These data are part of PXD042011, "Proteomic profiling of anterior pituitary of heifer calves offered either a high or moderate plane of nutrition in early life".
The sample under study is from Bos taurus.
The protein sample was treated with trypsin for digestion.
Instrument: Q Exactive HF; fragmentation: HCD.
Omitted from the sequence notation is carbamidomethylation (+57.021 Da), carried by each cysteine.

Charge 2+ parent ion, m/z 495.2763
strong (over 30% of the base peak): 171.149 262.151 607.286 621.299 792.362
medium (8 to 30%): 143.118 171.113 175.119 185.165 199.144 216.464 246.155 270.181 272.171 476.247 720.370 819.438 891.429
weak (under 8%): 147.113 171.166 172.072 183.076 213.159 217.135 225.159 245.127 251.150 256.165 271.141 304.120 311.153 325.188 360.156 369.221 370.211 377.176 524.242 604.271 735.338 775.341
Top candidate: AVVLMTEAR 99%
Mods: none
Chemical formula: C42H76N12O13S
Error: +0.5 ppm
Bonds covered: 6 of 8
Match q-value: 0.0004
Fragment annotation: 143.118 (a2), 171.113 (b2), 175.119 (y1), 246.155 (y2), 270.181 (b3), 476.247 (y4), 607.286 (y5), 720.370 (y6), 819.438 (y7)
Likely co-fragmented peptide: VVGNPFDSR [z=2] - 199.144 (b2), 256.165 (b3), 262.151 (y2), 370.211 (b4), 377.176 (y3), 524.242 (y4), 621.299 (y5), 735.338 (y6), 792.362 (y7), 891.429 (y8)